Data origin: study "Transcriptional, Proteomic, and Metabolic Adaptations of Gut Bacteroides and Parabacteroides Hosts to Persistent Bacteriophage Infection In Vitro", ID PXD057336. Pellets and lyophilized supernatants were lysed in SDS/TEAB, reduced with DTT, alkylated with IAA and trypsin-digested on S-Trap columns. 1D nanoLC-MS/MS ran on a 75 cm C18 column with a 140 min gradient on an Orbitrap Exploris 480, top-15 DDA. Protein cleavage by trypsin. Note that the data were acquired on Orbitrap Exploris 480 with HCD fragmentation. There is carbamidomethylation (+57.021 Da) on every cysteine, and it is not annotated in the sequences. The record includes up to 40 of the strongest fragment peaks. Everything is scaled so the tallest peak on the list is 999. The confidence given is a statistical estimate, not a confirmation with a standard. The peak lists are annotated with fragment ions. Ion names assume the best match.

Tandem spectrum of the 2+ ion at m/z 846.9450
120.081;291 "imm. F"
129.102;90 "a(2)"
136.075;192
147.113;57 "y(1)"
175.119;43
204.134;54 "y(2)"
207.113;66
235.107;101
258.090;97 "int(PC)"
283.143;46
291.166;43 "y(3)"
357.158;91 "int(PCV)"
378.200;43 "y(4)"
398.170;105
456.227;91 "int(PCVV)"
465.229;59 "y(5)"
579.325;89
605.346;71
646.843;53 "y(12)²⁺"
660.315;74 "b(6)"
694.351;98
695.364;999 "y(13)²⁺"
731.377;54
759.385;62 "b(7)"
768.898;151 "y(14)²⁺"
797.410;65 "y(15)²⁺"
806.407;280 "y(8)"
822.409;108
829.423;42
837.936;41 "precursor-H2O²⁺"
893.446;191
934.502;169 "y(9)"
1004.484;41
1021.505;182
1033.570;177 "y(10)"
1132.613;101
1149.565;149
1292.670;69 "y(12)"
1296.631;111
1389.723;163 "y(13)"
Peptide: VGFPCVVKPLMSSSGK
Probability correct: 99%
Modified residues: only the fixed ones; Theoretical neutral mass: 1691.8739 Da; Share of listed intensity explained: 64%; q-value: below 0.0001; Measured neutral mass: 1691.875 Da; Residues the ladder does not order: C5-V6, P9-M11